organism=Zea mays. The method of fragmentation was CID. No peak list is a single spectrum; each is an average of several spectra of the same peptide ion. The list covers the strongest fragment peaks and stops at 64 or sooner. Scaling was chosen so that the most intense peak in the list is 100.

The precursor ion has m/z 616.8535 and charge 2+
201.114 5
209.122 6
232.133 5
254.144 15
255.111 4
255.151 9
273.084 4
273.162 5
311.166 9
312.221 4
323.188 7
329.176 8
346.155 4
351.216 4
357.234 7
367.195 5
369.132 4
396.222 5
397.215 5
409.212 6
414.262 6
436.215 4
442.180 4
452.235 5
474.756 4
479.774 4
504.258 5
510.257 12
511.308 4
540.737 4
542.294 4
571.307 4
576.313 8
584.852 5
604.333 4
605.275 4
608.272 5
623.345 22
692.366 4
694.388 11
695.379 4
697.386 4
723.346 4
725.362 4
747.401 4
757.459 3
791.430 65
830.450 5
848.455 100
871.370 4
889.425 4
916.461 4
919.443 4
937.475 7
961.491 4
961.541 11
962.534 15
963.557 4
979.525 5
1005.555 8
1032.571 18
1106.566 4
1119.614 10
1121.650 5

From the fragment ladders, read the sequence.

Neutral precursor mass: 1231.692 Da, from m/z 616.8535 at charge 2+.

y ladder from the C-terminus, baseline water + proton = 19.018:
y? 409.212: +390.194 = unidentified residues
y? 510.257: +101.045 = T
y? 623.345: +113.088 = L/I
y? 694.388: +71.043 = A
y? 791.430: +97.042 = P
y? 848.455: +57.025 = G
y? 961.541: +113.086 = L/I
y? 1032.571: +71.030 = A
y? 1119.614: +87.043 = S
What is left from the last y ion to MH+: 113.09 = L/I

These singly charged ions give only part of the sequence: LSALGPALT<390.194>. Leu and Ile weigh the same, so both are written L.

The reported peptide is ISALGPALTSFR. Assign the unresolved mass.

390.194: SFR, 390.202 by calculation
Its calculated mass is 1231.692 Da, and the precursor gives 1231.692.

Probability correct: 99%
Peak assignments: y(3) at 409.212, y(4) at 510.257, y(5) at 623.345, y(6) at 694.388, y(7) at 791.430, y(7)^2+ at 396.222, y(8) at 848.455, y(9) at 961.541, y(10) at 1032.571, y(11) at 1119.614, y(8)-H2O at 830.450, b(3)-H2O at 254.144, internal SALG at 329.176, y(6) iso1 at 695.379